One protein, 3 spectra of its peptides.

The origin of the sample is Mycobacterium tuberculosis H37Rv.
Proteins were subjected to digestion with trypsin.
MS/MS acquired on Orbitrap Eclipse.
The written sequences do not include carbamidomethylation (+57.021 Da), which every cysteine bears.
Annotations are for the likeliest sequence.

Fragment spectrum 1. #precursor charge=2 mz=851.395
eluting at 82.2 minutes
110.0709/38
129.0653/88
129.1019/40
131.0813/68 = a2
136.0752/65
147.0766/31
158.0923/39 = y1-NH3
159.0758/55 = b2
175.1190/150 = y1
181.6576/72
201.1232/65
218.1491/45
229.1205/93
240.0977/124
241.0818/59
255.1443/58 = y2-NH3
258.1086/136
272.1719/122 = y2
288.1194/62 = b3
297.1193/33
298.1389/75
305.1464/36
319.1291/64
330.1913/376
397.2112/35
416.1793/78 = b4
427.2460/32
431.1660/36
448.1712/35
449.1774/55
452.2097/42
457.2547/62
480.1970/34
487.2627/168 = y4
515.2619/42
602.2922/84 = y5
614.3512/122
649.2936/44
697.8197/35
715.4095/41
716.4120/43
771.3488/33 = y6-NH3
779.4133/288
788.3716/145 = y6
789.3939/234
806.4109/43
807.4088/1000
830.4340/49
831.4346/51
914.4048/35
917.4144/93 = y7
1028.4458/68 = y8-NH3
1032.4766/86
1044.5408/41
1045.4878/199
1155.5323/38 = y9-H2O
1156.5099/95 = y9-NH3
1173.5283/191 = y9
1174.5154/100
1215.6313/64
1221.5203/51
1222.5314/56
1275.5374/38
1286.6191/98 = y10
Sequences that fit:
  SAEQIQQEWDTNPR	confident, 99%

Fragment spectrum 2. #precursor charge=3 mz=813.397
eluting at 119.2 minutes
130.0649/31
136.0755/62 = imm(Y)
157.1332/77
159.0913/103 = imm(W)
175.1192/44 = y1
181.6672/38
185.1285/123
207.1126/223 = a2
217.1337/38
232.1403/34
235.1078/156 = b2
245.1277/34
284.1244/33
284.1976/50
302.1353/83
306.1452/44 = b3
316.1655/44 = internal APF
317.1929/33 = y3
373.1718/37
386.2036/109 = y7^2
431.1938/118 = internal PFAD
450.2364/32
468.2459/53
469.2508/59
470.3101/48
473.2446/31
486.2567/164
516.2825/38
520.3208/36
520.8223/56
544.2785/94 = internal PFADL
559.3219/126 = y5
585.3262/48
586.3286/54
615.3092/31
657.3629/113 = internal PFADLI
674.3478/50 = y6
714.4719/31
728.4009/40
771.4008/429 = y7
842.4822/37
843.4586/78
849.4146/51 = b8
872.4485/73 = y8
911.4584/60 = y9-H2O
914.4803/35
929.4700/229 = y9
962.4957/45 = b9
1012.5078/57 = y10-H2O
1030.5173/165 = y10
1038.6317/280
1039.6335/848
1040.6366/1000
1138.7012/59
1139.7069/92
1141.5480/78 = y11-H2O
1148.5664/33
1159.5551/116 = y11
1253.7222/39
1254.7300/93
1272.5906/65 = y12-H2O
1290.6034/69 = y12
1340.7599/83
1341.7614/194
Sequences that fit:
  AYAPFADLIWMETGTPDLEAAR	confident, 99%
Another precursor seems to contribute: LAVSDVPVELAALIGR (2+, m/z 811.98): 185.13 (b2); 232.14 (y2); 284.20 (b3); 486.26 (b5); 585.33 (b6); 1038.63 (y10)

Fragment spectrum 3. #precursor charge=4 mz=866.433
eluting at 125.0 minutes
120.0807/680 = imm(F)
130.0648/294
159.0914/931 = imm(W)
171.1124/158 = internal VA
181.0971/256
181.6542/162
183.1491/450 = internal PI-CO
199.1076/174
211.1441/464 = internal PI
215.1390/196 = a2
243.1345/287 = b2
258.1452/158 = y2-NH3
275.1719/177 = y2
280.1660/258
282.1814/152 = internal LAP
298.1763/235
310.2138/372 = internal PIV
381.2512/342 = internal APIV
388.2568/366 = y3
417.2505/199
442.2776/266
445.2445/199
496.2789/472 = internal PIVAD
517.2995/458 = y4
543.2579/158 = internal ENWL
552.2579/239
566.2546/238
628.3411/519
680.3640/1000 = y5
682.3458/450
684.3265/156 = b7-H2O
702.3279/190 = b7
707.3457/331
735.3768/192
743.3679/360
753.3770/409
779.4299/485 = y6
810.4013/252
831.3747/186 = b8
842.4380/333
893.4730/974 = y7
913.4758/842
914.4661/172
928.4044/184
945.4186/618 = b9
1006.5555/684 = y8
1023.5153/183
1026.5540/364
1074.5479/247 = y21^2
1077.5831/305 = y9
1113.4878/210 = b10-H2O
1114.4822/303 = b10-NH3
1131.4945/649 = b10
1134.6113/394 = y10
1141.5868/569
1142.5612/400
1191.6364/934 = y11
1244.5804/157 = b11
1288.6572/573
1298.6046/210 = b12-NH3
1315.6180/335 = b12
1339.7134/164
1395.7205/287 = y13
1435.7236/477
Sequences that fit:
  IEGDTSVENWLAPIVADGEAGFGGALNVYELQK	confident, 99%

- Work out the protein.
  Isocitrate lyase (icl, P9WKK7).

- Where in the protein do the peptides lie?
  SAEQIQQEWDTNPR (9-22), IEGDTSVENWLAPIVADGEAGFGGALNVYELQK (137-169), AYAPFADLIWMETGTPDLEAAR (274-295).

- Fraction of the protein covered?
  They cover 69 of 428 residues (16%).